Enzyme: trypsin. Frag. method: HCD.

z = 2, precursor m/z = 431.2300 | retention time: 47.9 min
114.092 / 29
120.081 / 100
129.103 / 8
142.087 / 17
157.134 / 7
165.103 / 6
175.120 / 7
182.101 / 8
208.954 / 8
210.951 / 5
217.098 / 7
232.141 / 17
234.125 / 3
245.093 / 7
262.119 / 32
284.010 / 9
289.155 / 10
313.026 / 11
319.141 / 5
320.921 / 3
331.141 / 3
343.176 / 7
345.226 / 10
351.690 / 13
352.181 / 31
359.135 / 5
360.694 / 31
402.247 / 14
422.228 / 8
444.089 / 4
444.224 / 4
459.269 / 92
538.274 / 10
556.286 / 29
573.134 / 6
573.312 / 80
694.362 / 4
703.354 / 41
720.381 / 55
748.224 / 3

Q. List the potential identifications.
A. [+42.0106]-VFNGGLGR (prob. 90%)

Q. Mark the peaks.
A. a1 (114.092), immonium F (120.081), b1 (142.087), y1 (175.120), y2 (232.141), internal-FN-CO (234.125), internal-FN (262.119), b2 (289.155), internal-FNG (319.141), y3 (345.226), y7-NH3^2 (352.181), y7^2 (360.694), y4 (402.247), p-H2O^2 (422.228), y5 (459.269), y6-NH3 (556.286), y6 (573.312), y7-NH3 (703.354), y7 (720.381)